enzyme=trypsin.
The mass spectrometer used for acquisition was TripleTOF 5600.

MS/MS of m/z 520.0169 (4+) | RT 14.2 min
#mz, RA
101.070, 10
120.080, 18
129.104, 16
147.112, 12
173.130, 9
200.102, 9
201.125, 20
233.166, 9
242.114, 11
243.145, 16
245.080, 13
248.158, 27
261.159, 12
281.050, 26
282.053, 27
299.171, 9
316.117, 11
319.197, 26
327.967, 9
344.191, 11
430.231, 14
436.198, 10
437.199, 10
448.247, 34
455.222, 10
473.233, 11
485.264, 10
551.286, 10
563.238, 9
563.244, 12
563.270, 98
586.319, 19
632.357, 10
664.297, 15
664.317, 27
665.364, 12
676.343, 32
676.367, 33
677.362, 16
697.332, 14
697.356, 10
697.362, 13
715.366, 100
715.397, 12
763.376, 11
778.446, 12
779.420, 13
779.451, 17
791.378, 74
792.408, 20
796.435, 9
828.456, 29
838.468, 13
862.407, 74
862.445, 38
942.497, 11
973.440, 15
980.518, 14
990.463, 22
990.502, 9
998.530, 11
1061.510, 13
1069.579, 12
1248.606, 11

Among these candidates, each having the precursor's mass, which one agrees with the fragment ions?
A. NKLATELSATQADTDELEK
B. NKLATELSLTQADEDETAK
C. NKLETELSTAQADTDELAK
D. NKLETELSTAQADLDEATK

D - NKLETELSTAQADLDEATK. How many b and y ions match? 2 for A, 5 for B, 11 for C and 15 for D.

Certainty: 99%
Identified fragments: imm. Q 101.070 | y1 147.112 | int(LS-CO) 173.130 | int(AQ) 200.102 | int(LS) 201.125 | b2 243.145 | y2 248.158 | y3 319.197 | y4-H2O 430.231 | y4 448.247 | b4 485.264 | y5 563.270 | b5 586.319 | y6 676.343 | b6-H2O 697.356 | b6 715.366 | y7 791.378 | b7 828.456 | y8 862.407 | y9-NH3 973.440 | y9 990.463 | b9-H2O 998.530 | y10 1061.510